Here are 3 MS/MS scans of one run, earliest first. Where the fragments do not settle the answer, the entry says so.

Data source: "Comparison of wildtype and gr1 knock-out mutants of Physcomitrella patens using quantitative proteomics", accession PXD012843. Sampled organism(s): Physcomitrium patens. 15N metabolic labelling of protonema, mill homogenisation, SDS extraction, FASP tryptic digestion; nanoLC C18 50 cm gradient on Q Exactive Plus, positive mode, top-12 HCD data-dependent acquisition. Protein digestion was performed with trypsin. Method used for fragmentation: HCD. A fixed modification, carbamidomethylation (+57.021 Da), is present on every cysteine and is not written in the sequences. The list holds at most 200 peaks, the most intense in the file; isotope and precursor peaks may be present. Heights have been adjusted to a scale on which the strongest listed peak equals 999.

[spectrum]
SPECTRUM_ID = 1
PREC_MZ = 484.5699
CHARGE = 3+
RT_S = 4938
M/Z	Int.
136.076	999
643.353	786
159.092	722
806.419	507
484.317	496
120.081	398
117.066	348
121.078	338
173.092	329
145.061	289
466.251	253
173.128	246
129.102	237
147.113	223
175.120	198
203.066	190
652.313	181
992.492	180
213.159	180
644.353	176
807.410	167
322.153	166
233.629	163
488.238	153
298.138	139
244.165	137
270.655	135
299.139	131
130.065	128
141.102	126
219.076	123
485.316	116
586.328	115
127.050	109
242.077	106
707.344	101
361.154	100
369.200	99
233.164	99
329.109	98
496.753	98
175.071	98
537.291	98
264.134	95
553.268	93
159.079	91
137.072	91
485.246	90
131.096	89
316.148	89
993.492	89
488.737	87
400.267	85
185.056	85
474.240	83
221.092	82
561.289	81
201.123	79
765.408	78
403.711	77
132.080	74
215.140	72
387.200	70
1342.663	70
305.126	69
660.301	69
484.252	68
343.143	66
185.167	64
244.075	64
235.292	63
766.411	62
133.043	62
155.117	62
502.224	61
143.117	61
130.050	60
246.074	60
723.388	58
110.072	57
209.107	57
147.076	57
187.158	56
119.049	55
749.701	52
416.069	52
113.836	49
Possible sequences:
1) GSDSIWYGADRPK | firm
Cleavages seen: 8 of 12
Annotated peaks: 136.076 is Imm-Y; 643.353 is y(6); 159.092 is Imm-W; 806.419 is y(7); 117.066 is a(2); 145.061 is b(2); 173.128 is internal-SI-CO; 129.102 is y(1)-H2O; 147.113 is y(1); 203.066 is internal-SD; 992.492 is y(8); 644.353 is y(6)+i; 488.238 is y(8)-NH3²⁺; 298.138 is internal-DSI-H2O; 244.165 is y(2); 586.328 is y(5); 127.050 is b(2)-H2O; 242.077 is b(3)-H2O; 329.109 is b(4)-H2O; 496.753 is y(8)²⁺; 175.071 is internal-SD-CO; 316.148 is internal-DSI; 993.492 is y(8)+i; 488.737 is y(8)-NH3²⁺+i; 400.267 is y(3); 185.056 is internal-SD-H2O; 221.092 is internal-YG; 201.123 is internal-SI; 403.711 is y(7)²⁺; 387.200 is internal-SIW

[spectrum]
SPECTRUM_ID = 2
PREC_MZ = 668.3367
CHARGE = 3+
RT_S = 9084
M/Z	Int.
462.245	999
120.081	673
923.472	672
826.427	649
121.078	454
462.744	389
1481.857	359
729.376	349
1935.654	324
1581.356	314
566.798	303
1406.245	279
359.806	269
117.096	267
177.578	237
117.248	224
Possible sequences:
1) LFDSNGNFIAPPAPDVEAK as its M+1 isotope | tentative
Annotated peaks: 462.245 is y(9)²⁺; 120.081 is Imm-F; 923.472 is y(9); 826.427 is y(8); 462.744 is y(9)²⁺+i; 729.376 is y(7)

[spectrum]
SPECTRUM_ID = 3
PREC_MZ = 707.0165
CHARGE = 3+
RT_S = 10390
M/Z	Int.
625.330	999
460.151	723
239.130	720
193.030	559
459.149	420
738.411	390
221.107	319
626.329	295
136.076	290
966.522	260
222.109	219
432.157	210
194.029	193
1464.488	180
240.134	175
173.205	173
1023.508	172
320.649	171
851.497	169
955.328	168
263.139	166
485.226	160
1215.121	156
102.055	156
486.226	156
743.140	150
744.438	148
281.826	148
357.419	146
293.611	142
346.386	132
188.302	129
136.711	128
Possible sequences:
1) ETVSQTDYEVDLITTFTR as its M+1 isotope | tentative
Annotated peaks: 625.330 is y(5); 738.411 is y(6); 626.329 is y(5)+i; 136.076 is Imm-Y; 966.522 is y(8); 851.497 is y(7); 102.055 is a(1)